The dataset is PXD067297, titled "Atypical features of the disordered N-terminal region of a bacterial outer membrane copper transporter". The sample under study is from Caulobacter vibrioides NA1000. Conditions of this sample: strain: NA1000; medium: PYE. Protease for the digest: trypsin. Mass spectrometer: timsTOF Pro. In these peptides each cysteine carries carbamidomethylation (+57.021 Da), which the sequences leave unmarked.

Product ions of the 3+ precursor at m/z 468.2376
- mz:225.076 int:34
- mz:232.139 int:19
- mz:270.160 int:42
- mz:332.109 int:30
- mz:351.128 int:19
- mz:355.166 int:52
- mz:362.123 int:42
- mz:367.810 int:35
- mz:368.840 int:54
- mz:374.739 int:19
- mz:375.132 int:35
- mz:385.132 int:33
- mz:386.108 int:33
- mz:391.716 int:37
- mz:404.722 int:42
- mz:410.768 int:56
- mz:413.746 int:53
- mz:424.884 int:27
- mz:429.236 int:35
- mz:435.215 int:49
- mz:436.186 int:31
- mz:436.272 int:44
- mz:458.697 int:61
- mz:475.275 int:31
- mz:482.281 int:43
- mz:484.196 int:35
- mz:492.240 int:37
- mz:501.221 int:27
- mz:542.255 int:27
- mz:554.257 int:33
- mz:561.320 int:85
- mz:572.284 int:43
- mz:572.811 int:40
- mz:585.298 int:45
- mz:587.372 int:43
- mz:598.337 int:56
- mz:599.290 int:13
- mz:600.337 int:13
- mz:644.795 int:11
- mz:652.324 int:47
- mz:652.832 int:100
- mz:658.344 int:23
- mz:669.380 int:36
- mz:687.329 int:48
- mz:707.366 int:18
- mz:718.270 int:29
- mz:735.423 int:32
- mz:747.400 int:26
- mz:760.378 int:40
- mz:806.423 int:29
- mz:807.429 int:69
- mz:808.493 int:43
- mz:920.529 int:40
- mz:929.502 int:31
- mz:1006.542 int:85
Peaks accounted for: 598.337 y(4), 669.380 y(5), 806.423 y(6), 1006.542 y(8), 652.324 y(10)(2+), 435.215 y(10)(3+), 484.196 b(4)
Proposed peptides:
  VCHSLHAYFIR (90%)
Modified residues: only the fixed ones
Formula: C64H95N19O15S
Theoretical neutral mass: 1401.6976 Da
Precursor mass error: -4.7 ppm
Bond coverage: 6 of 10
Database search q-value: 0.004
Taxon: Caulobacter vibrioides
Measured neutral mass: 1401.691 Da
Order not shown by the fragments: C2-H3, Y8-R11